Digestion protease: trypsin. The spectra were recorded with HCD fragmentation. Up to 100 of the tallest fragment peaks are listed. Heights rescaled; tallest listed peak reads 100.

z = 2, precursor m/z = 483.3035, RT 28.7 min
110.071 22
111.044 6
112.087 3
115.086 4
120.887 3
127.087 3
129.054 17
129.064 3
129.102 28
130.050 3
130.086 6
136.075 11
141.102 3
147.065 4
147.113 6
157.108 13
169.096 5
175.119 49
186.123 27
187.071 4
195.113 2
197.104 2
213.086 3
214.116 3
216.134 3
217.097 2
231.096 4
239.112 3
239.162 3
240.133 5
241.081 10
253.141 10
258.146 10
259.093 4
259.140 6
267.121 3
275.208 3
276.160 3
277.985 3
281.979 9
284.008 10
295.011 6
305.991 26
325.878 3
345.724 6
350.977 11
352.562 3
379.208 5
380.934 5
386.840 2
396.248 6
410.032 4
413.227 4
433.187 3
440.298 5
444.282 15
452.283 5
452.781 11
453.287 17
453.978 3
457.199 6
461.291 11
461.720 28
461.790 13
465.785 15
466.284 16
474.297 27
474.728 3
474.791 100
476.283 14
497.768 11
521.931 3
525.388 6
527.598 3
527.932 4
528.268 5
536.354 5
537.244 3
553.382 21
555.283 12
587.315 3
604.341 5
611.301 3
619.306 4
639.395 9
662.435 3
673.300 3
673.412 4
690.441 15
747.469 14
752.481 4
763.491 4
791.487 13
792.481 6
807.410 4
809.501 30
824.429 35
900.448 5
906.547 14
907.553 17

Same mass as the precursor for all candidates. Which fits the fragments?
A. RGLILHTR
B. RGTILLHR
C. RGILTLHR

The answer is A, RGLILHTR. Count the b and y ions that match: 11 for A, 5 for B and 7 for C.

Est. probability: 99%
What each peak is: 474.791 prec-NH3++, 175.119 y1, 809.501 y7, 474.297 prec-H2O++, 110.071 immonium H, 553.382 b5, 690.441 b6, 157.108 y1-H2O, 791.487 b7, 639.395 y5, 345.724 b6++, 792.481 y7-NH3, 259.140 y2-NH3, 525.388 a5, 396.248 b7++, 536.354 b5-NH3, 440.298 b4, 673.412 b6-NH3, 413.227 y3, 763.491 a7, 752.481 y6, 112.087 immonium R-NH3, 197.104 b2-NH3